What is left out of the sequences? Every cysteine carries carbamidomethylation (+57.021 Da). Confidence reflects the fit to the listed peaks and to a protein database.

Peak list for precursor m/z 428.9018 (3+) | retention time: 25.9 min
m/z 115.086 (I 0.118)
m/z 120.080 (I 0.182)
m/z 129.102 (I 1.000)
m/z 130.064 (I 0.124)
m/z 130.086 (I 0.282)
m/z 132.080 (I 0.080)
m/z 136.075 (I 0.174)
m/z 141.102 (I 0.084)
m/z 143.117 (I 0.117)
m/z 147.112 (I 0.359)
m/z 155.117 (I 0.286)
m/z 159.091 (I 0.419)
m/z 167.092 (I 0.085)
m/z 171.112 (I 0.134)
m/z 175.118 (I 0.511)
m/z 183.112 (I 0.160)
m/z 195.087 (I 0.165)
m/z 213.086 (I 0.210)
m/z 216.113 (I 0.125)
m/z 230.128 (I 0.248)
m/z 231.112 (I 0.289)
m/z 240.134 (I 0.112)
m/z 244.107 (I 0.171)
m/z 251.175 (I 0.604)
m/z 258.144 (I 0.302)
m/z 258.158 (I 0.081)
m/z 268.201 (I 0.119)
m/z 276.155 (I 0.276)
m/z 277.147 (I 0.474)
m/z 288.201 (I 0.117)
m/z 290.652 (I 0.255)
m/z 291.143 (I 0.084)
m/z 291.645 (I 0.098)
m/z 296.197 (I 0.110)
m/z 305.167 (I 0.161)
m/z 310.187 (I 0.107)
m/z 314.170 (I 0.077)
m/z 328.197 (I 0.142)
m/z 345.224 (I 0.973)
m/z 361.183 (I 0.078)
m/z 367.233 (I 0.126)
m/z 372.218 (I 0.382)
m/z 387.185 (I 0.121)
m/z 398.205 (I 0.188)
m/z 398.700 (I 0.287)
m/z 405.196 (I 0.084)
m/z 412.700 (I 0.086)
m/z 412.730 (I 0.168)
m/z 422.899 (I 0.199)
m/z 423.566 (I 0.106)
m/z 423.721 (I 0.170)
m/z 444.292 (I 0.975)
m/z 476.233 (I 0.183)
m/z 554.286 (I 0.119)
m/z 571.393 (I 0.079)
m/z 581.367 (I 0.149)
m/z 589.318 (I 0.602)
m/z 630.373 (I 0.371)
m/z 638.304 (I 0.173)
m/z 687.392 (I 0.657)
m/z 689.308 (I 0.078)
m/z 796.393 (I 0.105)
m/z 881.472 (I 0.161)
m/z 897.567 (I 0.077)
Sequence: QFKGHGWVGIR (99%)
Monoisotopic mass: 1283.6887 Da
Intensity explained: 36%
Bonds covered: 8 of 10
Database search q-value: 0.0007
Protein match: Nicotinate-nucleotide adenylyltransferase (Fjoh_2441, A5FH54)
Location: 129-139
Taxon: Flavobacterium johnsoniae
Residues the ladder does not order: Q1-K3
Ions assigned: 120.08 (imm(F)), 159.09 (imm(W)), 175.12 (y_1), 288.20 (y_2), 290.65 (b_5-H2O++), 291.14 (b_5-NH3++), 328.20 (y_3-NH3), 345.22 (y_3), 412.73 (y_7++), 422.90 (precursor-H2O+++), 444.29 (y_4), 630.37 (y_5), 638.30 (b_6-NH3), 687.39 (y_6), 881.47 (y_8)

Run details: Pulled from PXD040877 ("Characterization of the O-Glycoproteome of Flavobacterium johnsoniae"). Sample species: Flavobacterium johnsoniae UW101. Experimental condition: strain: UW101; extract: SDS-PAGE gel bands, trypsin digest. Proteins were proteolysed with trypsin. The data come from Orbitrap Fusion Lumos.